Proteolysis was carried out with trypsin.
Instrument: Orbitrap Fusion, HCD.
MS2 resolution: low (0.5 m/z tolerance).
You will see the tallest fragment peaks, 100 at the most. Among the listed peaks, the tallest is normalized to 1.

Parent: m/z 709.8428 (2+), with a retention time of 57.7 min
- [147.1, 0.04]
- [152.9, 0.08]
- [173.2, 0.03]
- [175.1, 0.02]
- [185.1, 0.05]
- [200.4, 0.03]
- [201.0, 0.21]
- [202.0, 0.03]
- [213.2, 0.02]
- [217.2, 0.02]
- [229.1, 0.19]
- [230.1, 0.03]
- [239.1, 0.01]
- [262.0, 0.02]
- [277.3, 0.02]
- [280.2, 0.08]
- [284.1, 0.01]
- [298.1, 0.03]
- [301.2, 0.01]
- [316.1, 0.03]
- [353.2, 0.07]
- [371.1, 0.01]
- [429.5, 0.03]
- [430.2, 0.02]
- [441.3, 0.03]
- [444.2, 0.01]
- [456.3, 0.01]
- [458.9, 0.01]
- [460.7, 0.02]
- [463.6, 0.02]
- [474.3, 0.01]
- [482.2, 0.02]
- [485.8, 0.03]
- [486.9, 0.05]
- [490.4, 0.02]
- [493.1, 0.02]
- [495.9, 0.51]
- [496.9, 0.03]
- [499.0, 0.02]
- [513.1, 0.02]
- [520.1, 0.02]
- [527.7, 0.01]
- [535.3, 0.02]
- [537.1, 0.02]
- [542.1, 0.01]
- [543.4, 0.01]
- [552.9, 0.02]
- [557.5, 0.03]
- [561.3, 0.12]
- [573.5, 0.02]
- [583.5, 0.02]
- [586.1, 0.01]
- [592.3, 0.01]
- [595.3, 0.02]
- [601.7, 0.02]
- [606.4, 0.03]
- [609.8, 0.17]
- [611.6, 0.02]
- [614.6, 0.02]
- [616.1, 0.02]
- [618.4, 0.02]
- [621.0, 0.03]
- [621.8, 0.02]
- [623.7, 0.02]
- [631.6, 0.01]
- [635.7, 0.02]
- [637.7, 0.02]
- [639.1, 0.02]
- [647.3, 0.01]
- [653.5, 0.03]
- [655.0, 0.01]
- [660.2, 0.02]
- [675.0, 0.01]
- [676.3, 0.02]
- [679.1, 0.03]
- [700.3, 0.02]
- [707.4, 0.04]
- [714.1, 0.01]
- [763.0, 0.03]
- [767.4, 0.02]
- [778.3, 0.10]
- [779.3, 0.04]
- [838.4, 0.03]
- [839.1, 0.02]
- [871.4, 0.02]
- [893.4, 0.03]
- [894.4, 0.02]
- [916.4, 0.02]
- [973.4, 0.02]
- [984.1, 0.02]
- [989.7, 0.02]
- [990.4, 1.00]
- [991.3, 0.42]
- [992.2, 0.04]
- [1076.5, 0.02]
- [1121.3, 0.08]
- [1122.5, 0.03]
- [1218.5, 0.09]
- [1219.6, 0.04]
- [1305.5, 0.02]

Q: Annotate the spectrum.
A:
a2	173.2
y1	175.1
b2	201.0
y2	262.0
b3-18	280.2
b3	298.1
y9^2	495.9
y4	535.3
y10^2	561.3
y5	606.4
y11^2	609.8
y12^2	653.5
y6	707.4
y7	778.3
y7+i	779.3
y8	893.4
y8+i	894.4
y9	990.4
y9+i	991.3
y10	1121.3
y10+i	1122.5
y11	1218.5
y11+i	1219.6
y12	1305.5

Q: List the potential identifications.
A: ISPMPDATAC[Carbamidomethyl]ISR, 99%